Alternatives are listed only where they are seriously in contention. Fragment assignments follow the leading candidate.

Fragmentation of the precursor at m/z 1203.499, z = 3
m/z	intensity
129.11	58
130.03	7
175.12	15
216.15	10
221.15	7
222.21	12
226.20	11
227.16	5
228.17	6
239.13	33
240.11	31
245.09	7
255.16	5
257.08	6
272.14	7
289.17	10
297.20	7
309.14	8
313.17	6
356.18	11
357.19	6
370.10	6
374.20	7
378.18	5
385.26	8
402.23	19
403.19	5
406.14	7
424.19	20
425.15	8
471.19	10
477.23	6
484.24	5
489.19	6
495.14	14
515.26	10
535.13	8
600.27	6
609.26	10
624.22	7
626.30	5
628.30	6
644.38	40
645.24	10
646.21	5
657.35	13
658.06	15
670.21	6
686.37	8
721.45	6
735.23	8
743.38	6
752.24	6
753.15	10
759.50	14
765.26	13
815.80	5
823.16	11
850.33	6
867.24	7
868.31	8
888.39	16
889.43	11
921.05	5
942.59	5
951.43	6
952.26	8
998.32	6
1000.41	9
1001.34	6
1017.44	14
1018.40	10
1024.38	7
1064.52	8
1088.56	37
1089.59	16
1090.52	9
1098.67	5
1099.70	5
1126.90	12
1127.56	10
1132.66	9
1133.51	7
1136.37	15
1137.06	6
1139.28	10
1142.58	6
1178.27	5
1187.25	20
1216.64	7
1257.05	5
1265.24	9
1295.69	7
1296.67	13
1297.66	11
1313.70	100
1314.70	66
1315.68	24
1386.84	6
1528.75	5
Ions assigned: y1 +R 175.12; y2 +N 289.17; y3 +L 402.23; y4 +I 515.26; y5 +E 644.38; y6 +D 759.50; y7 +E 888.39; y8 +E 1017.44; y9 +A 1088.56; y10 +K 1216.64; y11 +P 1313.70; y11^2+ 657.35; y13 +SK 1528.75; b2 +QK 257.08; b2^2+ 129.11; b3 +S(+79.97) 424.19; b6^2+ +DAE 370.10; b7 +E 868.31; y2-NH3 272.14; y3-NH3 385.26; y5-H2O 626.30; y11-H2O 1295.69; y25-H3PO4^2+ 1386.84; b2-H2O 239.13; b3-H2O 406.14; b4-H3PO4^2+ 221.15; b7-H2O 850.33; b11-H3PO4 1142.58; b12-H3PO4^2+ 600.27; b10 or b20-H2O^2+ 1139.28; b23^2+ or y11-NH3 1296.67; y3 13C 403.19; b3 13C 425.15; y5 13C 645.24; y7 13C 889.43; y8 13C 1018.40; y9 13C 1089.59; y11 13C 1314.70
Proposed sequence: QKS(+79.97)DAEEDGVTGS(+79.97)QDEEDSKPKAEEDEILNR (probable, 90%); else QKS(+79.97)DAEEDGVT(+79.97)GSQDEEDSKPKAEEDEILNR (outside chance, 10%)
Localization is not certain.
Modified residues: phosphorylation on S3 and phosphorylation on S13 | Elemental formula: C138H224N40O69P2 | Theoretical neutral mass: 3607.4724 Da | Matched intensity: 55% | Bonds covered: 16 of 30

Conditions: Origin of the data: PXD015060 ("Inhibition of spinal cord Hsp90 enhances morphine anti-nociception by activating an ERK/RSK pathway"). In terms of species, the sample is from Mus musculus. Conditions of this sample: material: spinal cord lysate; extract: SDS-PAGE gel slice, in-gel trypsin digest. What were the spectra measured on? Orbitrap Fusion Lumos. Fragment tolerance: 0.5 m/z.